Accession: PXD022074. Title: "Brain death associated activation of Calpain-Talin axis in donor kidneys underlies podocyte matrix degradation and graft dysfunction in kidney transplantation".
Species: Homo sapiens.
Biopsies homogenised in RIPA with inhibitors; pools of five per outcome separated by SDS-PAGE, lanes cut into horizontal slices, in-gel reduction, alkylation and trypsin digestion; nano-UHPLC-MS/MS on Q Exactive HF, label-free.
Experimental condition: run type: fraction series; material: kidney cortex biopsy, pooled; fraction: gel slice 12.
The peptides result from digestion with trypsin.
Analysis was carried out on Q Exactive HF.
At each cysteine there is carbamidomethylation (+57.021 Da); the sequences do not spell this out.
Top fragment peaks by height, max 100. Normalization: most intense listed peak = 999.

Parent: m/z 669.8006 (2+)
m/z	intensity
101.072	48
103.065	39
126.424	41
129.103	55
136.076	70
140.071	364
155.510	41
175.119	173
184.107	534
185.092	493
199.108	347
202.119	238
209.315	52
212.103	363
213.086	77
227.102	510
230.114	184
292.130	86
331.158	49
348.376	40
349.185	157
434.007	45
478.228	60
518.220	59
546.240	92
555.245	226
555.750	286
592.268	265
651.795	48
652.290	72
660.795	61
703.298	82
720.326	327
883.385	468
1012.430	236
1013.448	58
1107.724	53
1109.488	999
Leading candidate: QTPEYQNESSR
Certainty: near certain
Modified residues: none; Error: +1.4 ppm; Explained intensity: 72%; Cleavages seen: 8 of 10; Protein match: Lysosomal acid phosphatase (ACP2, P11117); Position in protein: 171-181; Stretches of unproven order: Q1-T2
Assignments: {"1109.488": "y9", "227.102": "internal PE", "883.385": "y7", "212.103": "b2-H2O", "199.108": "internal TP", "720.326": "y6", "555.750": "y9++ 13C", "592.268": "y5", "202.119": "a2", "1012.430": "y8", "555.245": "y9++", "230.114": "b2", "175.119": "y1", "349.185": "y3", "546.240": "y9-H2O++", "292.130": "internal YQ", "703.298": "y6-NH3", "213.086": "b2-NH3", "136.076": "Imm-Y", "660.795": "prec-H2O++", "478.228": "y4", "101.072": "a1"}